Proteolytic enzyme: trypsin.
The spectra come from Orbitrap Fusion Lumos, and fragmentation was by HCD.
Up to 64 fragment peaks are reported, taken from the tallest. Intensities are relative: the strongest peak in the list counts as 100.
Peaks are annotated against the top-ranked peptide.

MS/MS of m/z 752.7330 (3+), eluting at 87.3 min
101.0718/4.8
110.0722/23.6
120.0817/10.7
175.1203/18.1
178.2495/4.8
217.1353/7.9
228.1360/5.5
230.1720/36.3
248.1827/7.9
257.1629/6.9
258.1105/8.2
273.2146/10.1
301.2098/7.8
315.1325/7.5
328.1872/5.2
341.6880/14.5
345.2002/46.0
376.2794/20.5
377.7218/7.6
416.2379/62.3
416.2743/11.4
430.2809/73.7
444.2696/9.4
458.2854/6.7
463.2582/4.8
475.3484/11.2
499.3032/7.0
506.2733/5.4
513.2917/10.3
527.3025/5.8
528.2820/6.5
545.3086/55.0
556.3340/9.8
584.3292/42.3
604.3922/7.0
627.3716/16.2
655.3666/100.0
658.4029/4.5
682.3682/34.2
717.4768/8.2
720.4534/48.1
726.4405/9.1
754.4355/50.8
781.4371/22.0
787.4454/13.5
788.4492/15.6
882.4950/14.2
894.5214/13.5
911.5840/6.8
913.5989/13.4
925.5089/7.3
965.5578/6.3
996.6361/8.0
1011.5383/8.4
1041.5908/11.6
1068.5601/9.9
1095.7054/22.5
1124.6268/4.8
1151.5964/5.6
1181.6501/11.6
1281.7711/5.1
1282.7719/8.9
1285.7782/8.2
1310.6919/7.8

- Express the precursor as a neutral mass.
  That works out to 2255.177 Da: (m/z − 1.00728) × 3.

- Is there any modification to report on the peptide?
  Yes, record a TMT 6/10/11-plex tag on the N-terminus, oxidation on M10 and deamidation on N15.

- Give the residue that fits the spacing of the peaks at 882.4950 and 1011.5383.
  Observed difference: 129.0433. Matching residue: glutamate (E). Residue mass: 129.0426.

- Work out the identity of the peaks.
  175.1203 is y1 +R, 430.2809 is y4 +GVV, 545.3086 is y5 +N(deam), 682.3682 is y6 +H, 341.6880 is y6^2, 781.4371 is y7 +V, 894.5214 is y8 +L, 1041.5908 is y9 +F, 301.2098 is b1 +(tmt)-A, 416.2379 is b2 +D, 513.2917 is b3 +P, 584.3292 is b4 +A, 655.3666 is b5 +A, 754.4355 is b6 +V, 882.4950 is b7 +Q, 1011.5383 is b8 +E, 1068.5601 is b9 +G, 257.1629 is y2-NH3, 528.2820 is y5-NH3, 1124.6268 is y10-CH4SO, 1181.6501 is y11-CH4SO, 1310.6919 is y12-CH4SO, 1151.5964 is b10-CH4SO, 273.2146 is a1, 556.3340 is a4, 627.3716 is a5, 726.4405 is a6, 228.1360 is int(VQ), 258.1105 is int(QE), 315.1325 is int(QEG), 101.0718 is imm. Q, 110.0722 is imm. H, 120.0817 is imm. F, 230.1720 is tag ion

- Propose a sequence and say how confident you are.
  {"(tmt)-ADPAAVQEGM(ox)FLVHN(deam)GVVR": 0.99}

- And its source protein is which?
  Molybdopterin converting factor, subunit 2 (Dhaf_0984, B8FYF7), residues 22 to 40.

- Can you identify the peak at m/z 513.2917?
  m/z 513.2917 is labelled b3, which refers to the first 3 residues (ADP), charge 1+.